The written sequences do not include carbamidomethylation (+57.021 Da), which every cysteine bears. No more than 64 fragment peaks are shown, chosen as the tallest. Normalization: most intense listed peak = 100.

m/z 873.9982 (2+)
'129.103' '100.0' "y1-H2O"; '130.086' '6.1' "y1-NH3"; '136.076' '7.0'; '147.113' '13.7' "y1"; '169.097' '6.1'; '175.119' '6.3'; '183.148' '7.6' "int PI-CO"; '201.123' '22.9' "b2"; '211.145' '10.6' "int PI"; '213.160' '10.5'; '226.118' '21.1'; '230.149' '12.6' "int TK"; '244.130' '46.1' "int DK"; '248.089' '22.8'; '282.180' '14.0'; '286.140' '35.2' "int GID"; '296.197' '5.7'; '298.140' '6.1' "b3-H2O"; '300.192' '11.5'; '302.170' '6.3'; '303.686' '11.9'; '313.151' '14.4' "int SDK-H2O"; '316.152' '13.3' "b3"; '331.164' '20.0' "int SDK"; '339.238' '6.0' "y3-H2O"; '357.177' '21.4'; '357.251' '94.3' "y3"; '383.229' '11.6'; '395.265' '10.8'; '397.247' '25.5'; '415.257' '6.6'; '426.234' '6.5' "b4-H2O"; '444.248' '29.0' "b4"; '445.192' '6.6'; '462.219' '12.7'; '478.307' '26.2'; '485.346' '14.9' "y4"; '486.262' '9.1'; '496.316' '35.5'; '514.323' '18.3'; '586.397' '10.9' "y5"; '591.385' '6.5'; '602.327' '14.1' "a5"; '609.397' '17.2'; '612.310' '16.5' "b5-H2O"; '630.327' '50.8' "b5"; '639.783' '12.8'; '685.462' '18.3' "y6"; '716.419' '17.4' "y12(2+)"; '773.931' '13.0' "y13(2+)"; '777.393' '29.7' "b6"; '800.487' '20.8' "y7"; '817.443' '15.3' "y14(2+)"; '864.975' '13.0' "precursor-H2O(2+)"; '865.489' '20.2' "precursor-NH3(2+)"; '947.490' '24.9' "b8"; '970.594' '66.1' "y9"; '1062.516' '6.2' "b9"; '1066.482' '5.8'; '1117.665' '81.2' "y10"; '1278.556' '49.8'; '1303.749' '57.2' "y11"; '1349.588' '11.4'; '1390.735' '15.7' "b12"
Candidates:
1. ISDKWFGIDVTKPIK (confident, 99%)
Elemental formula: C83H131N19O22; Calculated monoisotopic mass: 1745.9716 Da; Precursor mass error: +5.9 ppm; Bond coverage: 12 of 14; Stretches of unproven order: G7-I8, P13-I14

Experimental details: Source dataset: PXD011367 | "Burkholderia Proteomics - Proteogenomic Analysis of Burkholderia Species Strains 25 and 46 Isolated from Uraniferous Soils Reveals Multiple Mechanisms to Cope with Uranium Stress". Species of origin: Burkholderia sp. H5.7(2011). Recorded for this sample: strain: SRS-46; genome: SAMN08567954; material: cells; treatment: uranyl nitrate; dose: 1000 µM uranium; time: 1 day; medium: 4 M medium with 0.04% yeast extract. Enzyme: trypsin. These spectra were measured on Q Exactive.